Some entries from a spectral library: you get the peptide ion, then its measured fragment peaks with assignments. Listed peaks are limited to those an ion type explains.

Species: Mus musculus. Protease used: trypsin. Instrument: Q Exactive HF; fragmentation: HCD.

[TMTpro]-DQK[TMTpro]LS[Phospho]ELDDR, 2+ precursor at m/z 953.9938
• 157.109, 31 [y1-H2O]
• 158.093, 91 [y1-NH3]
• 175.119, 801 [y1]
• 272.135, 31 [y2-H2O]
• 273.119, 87 [y2-NH3]
• 290.146, 999 [y2]
• 305.215, 181 [tag ion]
• 405.173, 59 [y3]
• 420.242, 325 [b1]
• 518.258, 118 [y4]
• 520.305, 34 [a2]
• 548.300, 67 [b2]
• 629.289, 32 [y5-H2O]
• 647.300, 78 [y5]
• 695.387, 82 [y9-H3PO4 2+]
• 716.322, 104 [y6-H3PO4]
• 760.433, 40 [b8-H3PO4 2+]
• 817.950, 28 [b9-H3PO4 2+]
• 829.405, 91 [y7-H3PO4]
• 905.005, 393 [p-H3PO4 2+]
• 980.603, 72 [b3]
• 1093.689, 39 [b4]
• 1162.707, 33 [b5-H3PO4]
• 1261.707, 40 [y8-H3PO4]
• 1291.749, 34 [b6-H3PO4]
• 1389.768, 135 [y9-H3PO4]
• 1519.865, 163 [b8-H3PO4]
• 1634.879, 120 [b9-H3PO4]
Reliability: high, 99%